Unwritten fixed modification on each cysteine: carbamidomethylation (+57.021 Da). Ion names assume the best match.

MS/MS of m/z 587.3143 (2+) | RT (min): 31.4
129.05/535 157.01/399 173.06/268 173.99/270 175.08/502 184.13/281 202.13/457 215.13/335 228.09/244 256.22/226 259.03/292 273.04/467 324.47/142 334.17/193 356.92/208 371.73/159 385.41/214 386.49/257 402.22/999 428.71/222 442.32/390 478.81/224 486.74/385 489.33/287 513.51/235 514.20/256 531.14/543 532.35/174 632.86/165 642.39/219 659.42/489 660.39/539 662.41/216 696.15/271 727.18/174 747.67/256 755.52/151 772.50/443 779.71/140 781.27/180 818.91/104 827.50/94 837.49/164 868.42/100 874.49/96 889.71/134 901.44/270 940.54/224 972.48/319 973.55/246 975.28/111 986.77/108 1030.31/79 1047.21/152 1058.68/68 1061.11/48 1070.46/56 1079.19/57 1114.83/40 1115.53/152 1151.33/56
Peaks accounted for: 175.08 y(1) | 531.14 y(4) | 659.42 y(5) | 772.50 y(6) | 901.44 y(7) | 972.48 y(8) | 486.74 y(8)++ | 202.13 b(2) | 273.04 b(3) | 157.01 y(1)-H2O | 514.20 y(4)-NH3 | 642.39 y(5)-NH3 | 184.13 b(2)-H2O | 256.22 b(3)-NH3 | 868.42 b(8)-NH3 | 173.99 a(2) | 402.22 y(3) or b(4) | 973.55 y(8) isotope
Proposed peptide: SNAEIKEINR
Certainty: 99%
Could also be: nothing close
Mods: none; Elemental formula: C48H84N16O18; Intensity explained: 46%; Bonds covered: 6 of 9; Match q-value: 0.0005; Species: Danio rerio; Observed mass: 1172.614 Da; Residues whose order the peaks leave open: S1-N2, E7-N9

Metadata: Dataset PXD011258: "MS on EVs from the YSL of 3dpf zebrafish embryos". Sample source (organism): Danio rerio. The study characterises extracellular vesicles (exosomes) in zebrafish using CD63-pHluorin as a marker. EVs from cultured zebrafish fibroblasts were profiled first. Then EVs from dissociated 3 dpf embryos expressing CD63-pHluorin in the yolk syncytial layer were enriched by GFP-trap and compared with a background pull-down from non-expressing control embryos. The digestion used trypsin. The mass spectrometer used was LTQ Orbitrap, with HCD as the fragmentation method. Low-resolution MS/MS; allow 0.5 m/z on fragment masses.